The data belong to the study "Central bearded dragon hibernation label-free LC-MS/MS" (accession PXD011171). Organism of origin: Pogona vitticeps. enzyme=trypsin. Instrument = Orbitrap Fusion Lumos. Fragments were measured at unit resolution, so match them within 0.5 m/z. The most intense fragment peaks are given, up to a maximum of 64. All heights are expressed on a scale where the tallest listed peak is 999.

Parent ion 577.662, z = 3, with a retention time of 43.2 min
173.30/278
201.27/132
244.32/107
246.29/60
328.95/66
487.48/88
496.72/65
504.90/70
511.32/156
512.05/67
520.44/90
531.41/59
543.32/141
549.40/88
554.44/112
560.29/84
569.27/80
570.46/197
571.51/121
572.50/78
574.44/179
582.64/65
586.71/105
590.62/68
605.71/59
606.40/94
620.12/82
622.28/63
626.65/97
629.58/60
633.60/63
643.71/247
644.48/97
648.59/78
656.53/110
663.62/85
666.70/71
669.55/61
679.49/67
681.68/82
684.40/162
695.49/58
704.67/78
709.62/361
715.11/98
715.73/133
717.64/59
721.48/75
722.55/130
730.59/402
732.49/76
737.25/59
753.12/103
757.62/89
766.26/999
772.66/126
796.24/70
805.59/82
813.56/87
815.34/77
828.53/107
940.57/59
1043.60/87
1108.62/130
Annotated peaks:
  246.29 y2
  828.53 y8
  1043.60 y10
  586.71 y11^2+
  709.62 y13^2+
  766.26 y14^2+
  511.32 y14^3+
  815.34 y15^2+
  201.27 b2
  560.29 b5
  643.71 b12^2+ or y12^2+
Peptide: TVIMDKSKGEPVISVK, very high, 99%
Modified residues: none
Share of listed intensity explained: 31%
Species: Pogona vitticeps
Measured neutral mass: 1729.964 Da
Order not fixed by the main ion series: M4-D5, S7-K8, G9-S14, V15-K16